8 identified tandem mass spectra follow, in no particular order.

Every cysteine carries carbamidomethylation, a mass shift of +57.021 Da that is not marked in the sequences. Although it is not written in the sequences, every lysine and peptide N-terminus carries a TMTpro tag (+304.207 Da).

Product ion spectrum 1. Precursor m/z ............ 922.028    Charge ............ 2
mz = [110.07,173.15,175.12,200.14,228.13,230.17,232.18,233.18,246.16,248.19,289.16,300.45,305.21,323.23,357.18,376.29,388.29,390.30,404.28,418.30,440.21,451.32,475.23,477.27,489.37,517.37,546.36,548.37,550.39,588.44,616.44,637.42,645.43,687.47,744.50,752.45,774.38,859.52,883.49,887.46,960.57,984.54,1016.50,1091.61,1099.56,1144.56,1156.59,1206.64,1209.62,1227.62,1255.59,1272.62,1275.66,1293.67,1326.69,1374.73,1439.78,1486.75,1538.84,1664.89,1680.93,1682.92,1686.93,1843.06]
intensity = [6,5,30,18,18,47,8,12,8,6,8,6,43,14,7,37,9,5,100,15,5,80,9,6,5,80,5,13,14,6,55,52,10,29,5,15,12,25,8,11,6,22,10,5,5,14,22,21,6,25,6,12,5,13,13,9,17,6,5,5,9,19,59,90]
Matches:
1) VLVAGDTMDSVK - 0.99
Labelled peaks:
mz,ion
228.13,internal VAG
305.21,intact tag
376.29,a1
404.28,b1
451.32,y1
489.37,a2
517.37,b2
550.39,y2
588.44,a3
616.44,b3
637.42,y3
687.47,b4
744.50,b5
752.45,y4
859.52,b6
883.49,y5
960.57,b7
984.54,y6
1091.61,b8
1099.56,y7
1156.59,y8
1206.64,b9
1209.62,y9-H2O
1227.62,y9
1275.66,b10-H2O
1293.67,b10
1326.69,y10
1374.73,b11-H2O
1439.78,y11
1843.06,prec

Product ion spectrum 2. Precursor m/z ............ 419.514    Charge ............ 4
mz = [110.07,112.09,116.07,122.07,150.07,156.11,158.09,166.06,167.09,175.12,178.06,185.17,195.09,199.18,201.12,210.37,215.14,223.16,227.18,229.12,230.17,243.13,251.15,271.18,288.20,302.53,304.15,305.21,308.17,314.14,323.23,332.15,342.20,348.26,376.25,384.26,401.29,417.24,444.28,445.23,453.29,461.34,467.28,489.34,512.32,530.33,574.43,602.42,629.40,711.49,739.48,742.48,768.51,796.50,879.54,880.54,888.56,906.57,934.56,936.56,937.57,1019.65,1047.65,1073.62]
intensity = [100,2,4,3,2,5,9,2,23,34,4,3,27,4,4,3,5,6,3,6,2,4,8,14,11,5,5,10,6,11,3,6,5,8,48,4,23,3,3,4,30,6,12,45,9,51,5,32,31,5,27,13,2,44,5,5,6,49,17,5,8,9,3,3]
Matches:
1) ALLHGHIVELLR - 0.99
Labelled peaks:
mz,ion
110.07,immonium H
112.09,immonium R-NH3
158.09,y1-NH3
167.09,internal HG-CO
175.12,y1
195.09,internal HG
199.18,internal LL-CO
201.12,internal VE-CO
215.14,internal EL-CO
223.16,internal LH-CO
227.18,internal LL
229.12,internal VE
243.13,internal EL
251.15,internal LH
271.18,y2-NH3
288.20,y2
305.21,intact tag
308.17,internal LHG
332.15,internal HGH
342.20,internal IVE
348.26,a1
376.25,b1
384.26,y3-NH3
401.29,y3
445.23,internal LHGH
461.34,a2
467.28,b6++
489.34,b2
512.32,y4-H2O
530.33,y4
574.43,a3
602.42,b3
629.40,y5
711.49,a4
739.48,b4
742.48,y6
768.51,a5
796.50,b5
879.54,y7
880.54,y7 iso1
936.56,y8
1073.62,y9

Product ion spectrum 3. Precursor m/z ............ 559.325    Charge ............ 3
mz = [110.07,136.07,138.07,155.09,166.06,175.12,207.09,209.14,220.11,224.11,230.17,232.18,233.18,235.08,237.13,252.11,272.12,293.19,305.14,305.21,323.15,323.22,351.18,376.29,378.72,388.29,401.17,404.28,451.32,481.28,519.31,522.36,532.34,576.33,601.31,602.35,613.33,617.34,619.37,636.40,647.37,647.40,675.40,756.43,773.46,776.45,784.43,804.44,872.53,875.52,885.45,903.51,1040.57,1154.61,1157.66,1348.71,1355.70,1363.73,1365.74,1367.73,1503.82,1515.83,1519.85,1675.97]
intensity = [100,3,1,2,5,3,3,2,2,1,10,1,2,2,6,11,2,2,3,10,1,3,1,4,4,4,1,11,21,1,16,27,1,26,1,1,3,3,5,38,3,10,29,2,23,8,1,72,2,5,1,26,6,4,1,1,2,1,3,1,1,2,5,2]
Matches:
1) VQPQQPGDAK - 0.90
Labelled peaks:
mz,ion
305.21,intact tag
376.29,a1
404.28,b1
451.32,y1
522.36,y2
532.34,b2
619.37,y3-H2O
1154.61,b8
1675.97,prec

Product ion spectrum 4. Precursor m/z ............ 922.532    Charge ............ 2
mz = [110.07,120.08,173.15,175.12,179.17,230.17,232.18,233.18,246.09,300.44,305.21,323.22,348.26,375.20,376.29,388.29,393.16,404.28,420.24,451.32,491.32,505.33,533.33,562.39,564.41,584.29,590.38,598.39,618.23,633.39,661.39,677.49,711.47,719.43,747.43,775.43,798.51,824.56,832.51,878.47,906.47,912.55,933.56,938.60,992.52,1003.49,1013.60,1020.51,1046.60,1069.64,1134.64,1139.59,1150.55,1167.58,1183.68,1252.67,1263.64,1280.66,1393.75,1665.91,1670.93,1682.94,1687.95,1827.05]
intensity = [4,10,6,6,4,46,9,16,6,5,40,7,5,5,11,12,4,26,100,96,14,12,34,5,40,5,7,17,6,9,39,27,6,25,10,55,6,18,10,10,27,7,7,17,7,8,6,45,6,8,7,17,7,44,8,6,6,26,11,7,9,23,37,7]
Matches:
1) DIQNMNFLLK - 0.99
Labelled peaks:
mz,ion
120.08,immonium F
246.09,internal NM
305.21,intact tag
375.20,internal NFL
393.16,internal MNF
420.24,b1
451.32,y1
505.33,a2
533.33,b2
564.41,y2
633.39,a3
661.39,b3
677.49,y3
747.43,a4
775.43,b4
824.56,y4
878.47,a5
906.47,b5
938.60,y5
992.52,a6
1003.49,b6-NH3
1020.51,b6
1069.64,y6
1139.59,a7
1150.55,b7-NH3
1167.58,b7
1183.68,y7
1252.67,a8
1263.64,b8-NH3
1280.66,b8
1393.75,b9

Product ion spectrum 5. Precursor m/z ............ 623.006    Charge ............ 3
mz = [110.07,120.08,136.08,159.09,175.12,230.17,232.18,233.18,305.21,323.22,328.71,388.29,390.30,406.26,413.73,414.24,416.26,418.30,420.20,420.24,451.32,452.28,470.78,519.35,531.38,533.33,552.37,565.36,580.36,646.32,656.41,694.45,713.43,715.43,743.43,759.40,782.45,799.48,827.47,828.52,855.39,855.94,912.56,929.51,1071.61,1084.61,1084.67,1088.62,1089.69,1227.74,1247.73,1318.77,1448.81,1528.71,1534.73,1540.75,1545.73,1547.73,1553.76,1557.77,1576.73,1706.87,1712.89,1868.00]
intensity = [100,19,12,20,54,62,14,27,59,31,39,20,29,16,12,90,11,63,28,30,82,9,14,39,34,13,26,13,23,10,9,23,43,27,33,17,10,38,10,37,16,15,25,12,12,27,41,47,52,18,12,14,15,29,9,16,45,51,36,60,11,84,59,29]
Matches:
1) FKESFAEMNR - 0.90
Labelled peaks:
mz,ion
120.08,immonium F
175.12,y1
305.21,intact tag
420.20,y3
452.28,b1
1247.73,b5
1318.77,b6

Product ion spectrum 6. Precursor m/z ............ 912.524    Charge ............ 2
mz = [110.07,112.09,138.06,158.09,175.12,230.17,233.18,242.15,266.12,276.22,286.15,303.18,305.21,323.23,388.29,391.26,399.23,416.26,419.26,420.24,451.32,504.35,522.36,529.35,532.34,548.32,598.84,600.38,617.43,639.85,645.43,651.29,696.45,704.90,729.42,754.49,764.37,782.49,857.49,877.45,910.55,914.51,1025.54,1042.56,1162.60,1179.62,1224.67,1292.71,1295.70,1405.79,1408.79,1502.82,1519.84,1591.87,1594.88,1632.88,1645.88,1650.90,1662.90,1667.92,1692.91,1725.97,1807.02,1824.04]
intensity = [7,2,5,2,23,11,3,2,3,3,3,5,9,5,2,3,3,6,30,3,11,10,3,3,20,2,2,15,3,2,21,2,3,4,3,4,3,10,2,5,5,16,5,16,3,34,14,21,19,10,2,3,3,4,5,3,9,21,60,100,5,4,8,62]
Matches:
1) NILHQGQEAILQR - 0.99
Labelled peaks:
mz,ion
110.07,immonium H
112.09,immonium R-NH3
158.09,y1-NH3
175.12,y1
242.15,internal LQ
266.12,internal HQ
286.15,y2-NH3
303.18,y2
305.21,intact tag
391.26,a1
399.23,y3-NH3
416.26,y3
419.26,b1
420.24,y7-H2O++
504.35,a2
529.35,y4
532.34,b2
548.32,b7++
600.38,y5
617.43,a3
639.85,b9-NH3++
645.43,b3
704.90,b10++
729.42,y6
754.49,a4
782.49,b4
857.49,y7
910.55,b5
914.51,y8
1025.54,y9-NH3
1042.56,y9
1162.60,y10-NH3
1179.62,y10
1224.67,b8
1292.71,y11
1295.70,b9
1405.79,y12
1408.79,b10
1824.04,prec

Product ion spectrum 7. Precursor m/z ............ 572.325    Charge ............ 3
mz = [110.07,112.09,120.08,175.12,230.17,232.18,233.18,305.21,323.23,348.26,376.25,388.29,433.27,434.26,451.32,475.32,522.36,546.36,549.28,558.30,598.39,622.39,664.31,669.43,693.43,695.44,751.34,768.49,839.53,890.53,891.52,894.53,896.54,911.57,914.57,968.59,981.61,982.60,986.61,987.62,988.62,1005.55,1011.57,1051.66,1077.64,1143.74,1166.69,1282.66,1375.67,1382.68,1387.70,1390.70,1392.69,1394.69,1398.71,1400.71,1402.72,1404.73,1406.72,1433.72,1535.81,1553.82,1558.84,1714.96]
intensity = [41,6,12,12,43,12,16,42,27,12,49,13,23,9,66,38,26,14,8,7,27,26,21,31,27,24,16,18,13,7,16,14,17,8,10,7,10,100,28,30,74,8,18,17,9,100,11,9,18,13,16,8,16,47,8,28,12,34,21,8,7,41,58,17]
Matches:
1) EDDSIRPFK - 0.90
Labelled peaks:
mz,ion
112.09,immonium R-NH3
120.08,immonium F
305.21,intact tag
434.26,b1
451.32,y1
549.28,b2
598.39,y2
664.31,b3
695.44,y3
751.34,b4
1051.66,y6
1166.69,y7
1714.96,prec

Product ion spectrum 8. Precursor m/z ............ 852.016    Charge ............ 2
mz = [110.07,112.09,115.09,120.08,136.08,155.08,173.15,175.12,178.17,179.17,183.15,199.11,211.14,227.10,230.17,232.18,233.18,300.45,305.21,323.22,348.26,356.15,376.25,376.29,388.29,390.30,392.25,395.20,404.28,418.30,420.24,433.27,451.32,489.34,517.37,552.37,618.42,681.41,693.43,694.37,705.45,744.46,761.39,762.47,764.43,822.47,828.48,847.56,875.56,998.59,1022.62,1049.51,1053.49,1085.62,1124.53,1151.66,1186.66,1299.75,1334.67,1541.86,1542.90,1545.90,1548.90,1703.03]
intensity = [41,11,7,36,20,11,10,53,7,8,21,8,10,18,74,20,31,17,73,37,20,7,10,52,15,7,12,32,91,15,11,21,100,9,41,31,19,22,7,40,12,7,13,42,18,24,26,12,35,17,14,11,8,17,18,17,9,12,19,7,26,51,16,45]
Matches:
1) VLTSGIFETK - 0.99
Labelled peaks:
mz,ion
120.08,immonium F
305.21,intact tag
376.29,a1
404.28,b1
451.32,y1
517.37,b2
552.37,y2
618.42,b3
681.41,y3
705.45,b4
744.46,b5-H2O
762.47,b5
828.48,y4
847.56,a6
875.56,b6
998.59,y6
1022.62,b7
1085.62,y7
1151.66,b8
1186.66,y8
1299.75,y9
1703.03,prec

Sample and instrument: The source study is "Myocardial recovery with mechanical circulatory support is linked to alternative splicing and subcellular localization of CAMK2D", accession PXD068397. Sample origin: Homo sapiens. The proteins underwent trypsin digestion. Mass spectrometer used: Q Exactive HF-X. These are deconvoluted peaks, so an ion of higher charge, the precursor included, can appear at its 1+ m/z.